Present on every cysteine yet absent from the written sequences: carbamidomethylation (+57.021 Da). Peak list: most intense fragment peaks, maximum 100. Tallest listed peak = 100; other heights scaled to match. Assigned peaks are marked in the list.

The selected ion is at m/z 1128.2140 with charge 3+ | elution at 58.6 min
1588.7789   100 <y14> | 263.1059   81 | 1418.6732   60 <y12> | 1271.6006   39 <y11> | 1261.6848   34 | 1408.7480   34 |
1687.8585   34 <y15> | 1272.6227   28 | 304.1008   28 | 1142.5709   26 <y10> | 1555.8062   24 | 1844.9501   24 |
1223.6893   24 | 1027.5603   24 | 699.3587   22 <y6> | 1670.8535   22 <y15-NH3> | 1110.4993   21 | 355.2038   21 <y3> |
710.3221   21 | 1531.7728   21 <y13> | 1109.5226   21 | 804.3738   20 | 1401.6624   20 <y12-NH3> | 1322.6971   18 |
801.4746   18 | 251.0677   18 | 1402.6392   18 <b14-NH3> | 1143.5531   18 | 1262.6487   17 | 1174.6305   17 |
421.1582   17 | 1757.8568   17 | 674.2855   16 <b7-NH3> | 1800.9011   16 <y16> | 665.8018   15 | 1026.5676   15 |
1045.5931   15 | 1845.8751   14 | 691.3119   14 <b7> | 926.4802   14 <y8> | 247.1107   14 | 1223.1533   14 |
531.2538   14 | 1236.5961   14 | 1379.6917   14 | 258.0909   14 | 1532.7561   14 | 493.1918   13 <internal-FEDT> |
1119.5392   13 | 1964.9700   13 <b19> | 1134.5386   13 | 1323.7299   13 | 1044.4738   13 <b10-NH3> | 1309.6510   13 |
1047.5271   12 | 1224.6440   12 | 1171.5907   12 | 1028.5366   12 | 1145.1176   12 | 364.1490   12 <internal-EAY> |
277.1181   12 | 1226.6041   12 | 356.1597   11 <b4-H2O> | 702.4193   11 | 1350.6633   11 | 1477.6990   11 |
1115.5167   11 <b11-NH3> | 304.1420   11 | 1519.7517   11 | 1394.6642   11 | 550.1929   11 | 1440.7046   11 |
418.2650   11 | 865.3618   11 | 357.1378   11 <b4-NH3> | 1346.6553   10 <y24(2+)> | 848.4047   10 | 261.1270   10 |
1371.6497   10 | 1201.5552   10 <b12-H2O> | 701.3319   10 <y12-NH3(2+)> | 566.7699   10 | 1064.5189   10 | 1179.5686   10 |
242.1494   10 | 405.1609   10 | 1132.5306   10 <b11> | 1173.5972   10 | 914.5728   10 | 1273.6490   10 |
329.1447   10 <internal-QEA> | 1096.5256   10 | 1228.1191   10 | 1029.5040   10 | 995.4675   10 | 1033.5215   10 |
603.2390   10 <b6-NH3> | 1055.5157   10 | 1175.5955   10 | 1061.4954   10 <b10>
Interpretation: QSSAVM[Oxidation]ALQEASEAYLVGLFEDTNLCAIHAK (strong, 90%)
Modified residues: oxidation on M6
Formula: C146H232N38O50S2
Precursor error: -0.6 ppm
Bond coverage: 13 of 30
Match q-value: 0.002
Observed mass: 3381.620 Da
Termini: one end was not made by the enzyme

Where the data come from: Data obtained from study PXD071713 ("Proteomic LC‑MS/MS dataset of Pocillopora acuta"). Organism of origin: Pocillopora acuta. Sample conditions: material: whole larvae (pool of 10); time: planula larva. The protease used was trypsin. Fragmentation by HCD; spectra measured on Q Exactive HF.